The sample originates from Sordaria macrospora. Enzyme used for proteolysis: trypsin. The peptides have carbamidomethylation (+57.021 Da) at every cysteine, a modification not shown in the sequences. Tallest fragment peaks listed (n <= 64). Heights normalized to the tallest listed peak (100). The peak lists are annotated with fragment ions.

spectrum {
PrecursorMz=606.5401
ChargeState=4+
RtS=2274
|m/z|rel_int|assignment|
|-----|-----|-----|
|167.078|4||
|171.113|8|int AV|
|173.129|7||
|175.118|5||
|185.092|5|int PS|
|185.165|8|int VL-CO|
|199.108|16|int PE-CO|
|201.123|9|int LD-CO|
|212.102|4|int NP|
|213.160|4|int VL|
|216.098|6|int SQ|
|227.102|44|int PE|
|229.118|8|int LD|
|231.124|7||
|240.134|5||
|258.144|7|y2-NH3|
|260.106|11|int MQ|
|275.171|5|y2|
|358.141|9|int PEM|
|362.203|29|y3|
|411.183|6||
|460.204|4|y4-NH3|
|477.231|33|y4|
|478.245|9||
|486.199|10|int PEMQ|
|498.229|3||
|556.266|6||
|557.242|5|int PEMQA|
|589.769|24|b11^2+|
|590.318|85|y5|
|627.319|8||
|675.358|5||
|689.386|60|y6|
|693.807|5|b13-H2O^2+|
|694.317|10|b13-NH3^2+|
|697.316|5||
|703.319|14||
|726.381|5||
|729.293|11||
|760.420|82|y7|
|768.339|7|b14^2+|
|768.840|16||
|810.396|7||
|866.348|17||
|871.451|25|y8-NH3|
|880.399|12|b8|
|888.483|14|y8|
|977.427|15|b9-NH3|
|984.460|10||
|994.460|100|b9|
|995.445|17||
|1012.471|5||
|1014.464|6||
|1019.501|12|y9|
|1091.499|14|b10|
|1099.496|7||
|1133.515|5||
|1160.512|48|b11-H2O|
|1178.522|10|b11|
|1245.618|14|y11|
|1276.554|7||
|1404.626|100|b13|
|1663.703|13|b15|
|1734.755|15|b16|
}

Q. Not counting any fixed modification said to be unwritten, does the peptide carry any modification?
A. No modification to report.

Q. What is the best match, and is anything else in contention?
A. KHSDHAGFNPSPEMQAVLDSQK
Posterior probability: 99%
Lower-ranked matches: -

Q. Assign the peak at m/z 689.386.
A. m/z 689.386: y6, the last 6 residues (VLDSQK), charge 1+.

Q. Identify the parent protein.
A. Uncharacterized protein (SMACR_02575, A0A8S8ZX49), residues 216 to 237.

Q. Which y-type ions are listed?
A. y2, y3, y4, y5, y6, y7, y8, y9 and y11.

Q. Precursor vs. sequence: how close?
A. Error -0.9 ppm vs. calculated m/z 606.5407.